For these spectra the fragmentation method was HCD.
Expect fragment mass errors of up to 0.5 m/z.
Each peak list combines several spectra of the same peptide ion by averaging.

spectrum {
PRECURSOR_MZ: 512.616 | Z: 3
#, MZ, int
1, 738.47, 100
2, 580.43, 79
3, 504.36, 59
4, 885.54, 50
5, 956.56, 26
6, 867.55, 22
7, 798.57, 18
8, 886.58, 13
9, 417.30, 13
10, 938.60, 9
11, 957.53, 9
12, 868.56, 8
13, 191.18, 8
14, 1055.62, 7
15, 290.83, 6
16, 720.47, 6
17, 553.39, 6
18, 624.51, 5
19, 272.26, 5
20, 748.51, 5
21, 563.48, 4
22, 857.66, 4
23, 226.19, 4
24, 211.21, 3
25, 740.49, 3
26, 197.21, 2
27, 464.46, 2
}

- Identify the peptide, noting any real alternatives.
  - RNPLVAFSFSELR [99%]

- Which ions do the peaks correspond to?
  290.83: b5^2; 417.30: y3; 504.36: y4; 563.48: b5-17; 580.43: b5; 624.51: y11-18^2; 720.47: y6-18; 738.47: y6; 798.57: b7; 867.55: b8-18 or y7-18; 885.54: y7 or b8; 938.60: y8-18; 956.56: y8; 957.53: y8 M+1; 1055.62: y9

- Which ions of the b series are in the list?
  b5 and b7.

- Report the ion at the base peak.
  mz=738.47; ion=y6; description=the last 6 residues (SFSELR), charge 1+